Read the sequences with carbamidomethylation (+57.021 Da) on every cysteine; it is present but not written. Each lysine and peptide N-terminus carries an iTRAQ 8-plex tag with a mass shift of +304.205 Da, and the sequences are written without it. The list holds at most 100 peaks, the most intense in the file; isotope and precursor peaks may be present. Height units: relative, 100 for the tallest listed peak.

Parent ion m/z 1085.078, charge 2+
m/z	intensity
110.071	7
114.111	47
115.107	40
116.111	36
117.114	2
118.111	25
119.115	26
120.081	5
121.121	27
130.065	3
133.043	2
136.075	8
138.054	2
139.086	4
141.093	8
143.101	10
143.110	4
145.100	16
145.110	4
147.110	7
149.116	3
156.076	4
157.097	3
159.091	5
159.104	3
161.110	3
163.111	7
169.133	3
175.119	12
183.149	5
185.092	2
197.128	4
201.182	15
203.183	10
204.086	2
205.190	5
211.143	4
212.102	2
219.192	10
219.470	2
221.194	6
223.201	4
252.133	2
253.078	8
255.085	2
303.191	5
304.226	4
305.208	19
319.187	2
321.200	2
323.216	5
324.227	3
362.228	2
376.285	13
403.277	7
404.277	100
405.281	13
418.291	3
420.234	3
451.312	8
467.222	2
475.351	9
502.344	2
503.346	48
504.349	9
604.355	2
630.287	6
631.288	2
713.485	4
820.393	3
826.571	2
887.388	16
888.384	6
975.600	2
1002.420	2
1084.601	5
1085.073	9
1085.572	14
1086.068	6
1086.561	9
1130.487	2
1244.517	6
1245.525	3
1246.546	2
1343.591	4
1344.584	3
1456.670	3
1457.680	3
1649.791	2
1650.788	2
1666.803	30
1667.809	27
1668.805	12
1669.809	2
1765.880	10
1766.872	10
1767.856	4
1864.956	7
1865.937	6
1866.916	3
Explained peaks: 175.12 y1 +R; 467.22 y3 +YE; 630.29 y4 +Y; 887.39 y6 +QE; 1002.42 y7 +D; 1130.49 y8 +Q; 1244.52 y9 +N; 1343.59 y10 +V; 1456.67 y11 +L; 1666.80 y13 +PI; 1765.88 y14 +V; 404.28 b1 +V; 503.35 b2 +V; 713.49 b4 +PI; 826.57 b5 +L; 1649.79 y13-NH3; 376.29 a1; 475.35 a2; 1085.07 parent^2; 169.13 int VP-CO; 183.15 int PI-CO; 197.13 int VP; 211.14 int PI; 324.23 int PIL; 136.08 imm. Y; 114.11 reporter; 115.11 reporter; 116.11 reporter; 117.11 reporter; 118.11 reporter; 119.12 reporter; 121.12 reporter; 405.28 b1+i; 504.35 b2+i; 631.29 y4+i; 888.38 y6+i; 1085.57 parent^2+i; 1086.07 parent^2+2i; 1086.56 parent^2+3i; 1245.53 y9+i; 1344.58 y10+i; 1457.68 y11+i; 1650.79 y13-NH3+i; 1667.81 y13+i; 1668.81 y13+2i; 1669.81 y13+3i; 1766.87 y14+i
Top candidate: VVPILVNQDQEYYER, 99%
PTMs: only the fixed ones
Chemical formula: C91[13C]7H153N24[15N]O30
Share of listed intensity explained: 70%
Cleavages seen: 11 of 14
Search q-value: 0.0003
Source protein: folate gamma-glutamyl hydrolase (C7M84_000243, A0A3R7QWR3)
Precursor neutral mass: 2168.141 Da
Residues the ladder does not order: P3-I4, Q10-E11, Y13-E14

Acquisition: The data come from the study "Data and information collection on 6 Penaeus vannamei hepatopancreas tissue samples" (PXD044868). The sample was sourced from Penaeus vannamei. Conditions of this sample: material: hepatopancreas; treatment: white spot syndrome virus infection; time: 12 h post infection. Enzymatic digestion was performed using trypsin. Acquired on Q Exactive HF.